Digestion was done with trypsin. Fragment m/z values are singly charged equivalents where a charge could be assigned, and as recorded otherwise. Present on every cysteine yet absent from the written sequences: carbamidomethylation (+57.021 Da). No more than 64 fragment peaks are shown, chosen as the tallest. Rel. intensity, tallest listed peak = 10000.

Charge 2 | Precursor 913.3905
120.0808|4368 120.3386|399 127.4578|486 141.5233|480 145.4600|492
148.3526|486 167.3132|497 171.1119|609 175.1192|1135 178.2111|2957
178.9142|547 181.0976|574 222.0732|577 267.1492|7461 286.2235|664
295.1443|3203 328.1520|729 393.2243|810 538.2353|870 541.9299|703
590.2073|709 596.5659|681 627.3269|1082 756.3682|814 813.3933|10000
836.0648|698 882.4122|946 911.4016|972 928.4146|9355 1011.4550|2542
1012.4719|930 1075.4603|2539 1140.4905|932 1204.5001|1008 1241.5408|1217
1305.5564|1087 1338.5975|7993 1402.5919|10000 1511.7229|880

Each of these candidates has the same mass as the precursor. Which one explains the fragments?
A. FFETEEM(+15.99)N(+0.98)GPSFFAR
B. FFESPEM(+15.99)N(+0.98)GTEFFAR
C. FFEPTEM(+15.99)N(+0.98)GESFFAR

Option C. Matched ions (b and y): 5 for A, 4 for B and 12 for C.

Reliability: high, 99%
Fragment matches:
m/z 120.0808: imm F
m/z 175.1192: y1
m/z 267.1492: a2
m/z 295.1443: b2
m/z 328.1520: int EPT
m/z 393.2243: y3
m/z 538.2353: y9++
m/z 627.3269: y5
m/z 756.3682: y6
m/z 813.3933: y7
m/z 911.4016: y8-NH3
m/z 928.4146: y8
m/z 1011.4550: y9-CH4SO
m/z 1075.4603: y9
m/z 1140.4905: y10-CH4SO
m/z 1204.5001: y10
m/z 1241.5408: y11-CH4SO
m/z 1305.5564: y11
m/z 1338.5975: y12-CH4SO
m/z 1402.5919: y12